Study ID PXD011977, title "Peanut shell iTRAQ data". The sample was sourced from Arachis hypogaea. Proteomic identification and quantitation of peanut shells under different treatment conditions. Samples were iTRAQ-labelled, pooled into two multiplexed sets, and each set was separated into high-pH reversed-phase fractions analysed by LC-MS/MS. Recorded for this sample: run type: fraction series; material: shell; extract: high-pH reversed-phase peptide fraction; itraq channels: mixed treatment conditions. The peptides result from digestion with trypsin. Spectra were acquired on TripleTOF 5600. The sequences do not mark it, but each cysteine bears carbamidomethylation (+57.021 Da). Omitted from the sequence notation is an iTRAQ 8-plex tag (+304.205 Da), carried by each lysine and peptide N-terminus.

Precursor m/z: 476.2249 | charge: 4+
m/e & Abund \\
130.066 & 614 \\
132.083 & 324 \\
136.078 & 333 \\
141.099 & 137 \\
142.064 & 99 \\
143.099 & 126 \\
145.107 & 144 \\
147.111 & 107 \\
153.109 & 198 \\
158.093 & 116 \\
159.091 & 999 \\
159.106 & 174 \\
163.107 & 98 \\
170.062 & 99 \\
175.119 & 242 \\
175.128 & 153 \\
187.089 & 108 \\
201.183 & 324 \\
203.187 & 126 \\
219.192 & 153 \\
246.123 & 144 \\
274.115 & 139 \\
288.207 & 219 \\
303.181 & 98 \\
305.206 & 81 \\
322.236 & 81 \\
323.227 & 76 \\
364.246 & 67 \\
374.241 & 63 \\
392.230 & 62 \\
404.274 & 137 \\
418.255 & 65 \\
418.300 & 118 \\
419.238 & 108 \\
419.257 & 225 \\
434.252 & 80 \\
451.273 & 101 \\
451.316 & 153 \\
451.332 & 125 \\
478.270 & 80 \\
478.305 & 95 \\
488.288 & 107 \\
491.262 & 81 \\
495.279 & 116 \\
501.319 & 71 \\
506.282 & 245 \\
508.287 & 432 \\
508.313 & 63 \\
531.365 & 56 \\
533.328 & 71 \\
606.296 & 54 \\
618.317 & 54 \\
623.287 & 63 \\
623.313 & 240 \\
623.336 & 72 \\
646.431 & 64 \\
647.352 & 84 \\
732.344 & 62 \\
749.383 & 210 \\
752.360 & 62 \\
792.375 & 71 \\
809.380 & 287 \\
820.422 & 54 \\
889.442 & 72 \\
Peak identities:
175.119 y1 +R
288.207 y2 +I
451.273 y3 +Y
508.287 y4 +G
623.313 y5 +D
752.360 y6 +E
809.380 y7 +G
419.257 b1 +N
506.282 b2 +S
749.383 b4 +WG
820.422 b5 +A
158.093 y1-NH3
491.262 y4-NH3
606.296 y5-NH3
889.442 b6-H2O
136.078 immonium Y
159.091 immonium W
Peptide candidates:
1. NSWGASWGEDGYIR | near certain
Chemical formula: C78[13C]7H120N23[15N]O26; Error: -16.1 ppm; Share of listed intensity explained: 41%; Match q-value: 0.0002; Stretches of unproven order: W3-G4, S6-W7